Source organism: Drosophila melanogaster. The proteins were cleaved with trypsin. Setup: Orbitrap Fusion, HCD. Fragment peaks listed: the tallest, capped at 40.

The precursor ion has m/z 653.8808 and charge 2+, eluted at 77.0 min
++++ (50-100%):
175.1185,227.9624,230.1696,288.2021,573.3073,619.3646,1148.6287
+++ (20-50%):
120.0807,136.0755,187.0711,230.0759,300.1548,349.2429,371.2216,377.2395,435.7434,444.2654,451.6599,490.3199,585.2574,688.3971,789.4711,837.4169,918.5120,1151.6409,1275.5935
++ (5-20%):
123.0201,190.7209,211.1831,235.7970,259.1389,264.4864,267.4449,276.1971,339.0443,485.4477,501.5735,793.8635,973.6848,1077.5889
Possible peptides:
1) [+229.1629]-FLEIGEITR (0.99)
Molecular formula: C57[13C]4H100N13[15N]O17
Precursor mass error: -1.9 ppm
Intensity explained: 39%
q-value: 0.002
Protein's organism: Drosophila melanogaster
Annotated peaks: Imm-F = 120.0807, y1 = 175.1185, cleaved tag = 230.1696, y2-NH3 = 259.1389, EIG internal = 300.1548, a1 = 349.2429, b1 = 377.2395, b2 = 490.3199, b3 = 619.3646, y6 = 688.3971, b5 = 789.4711, b6 = 918.5120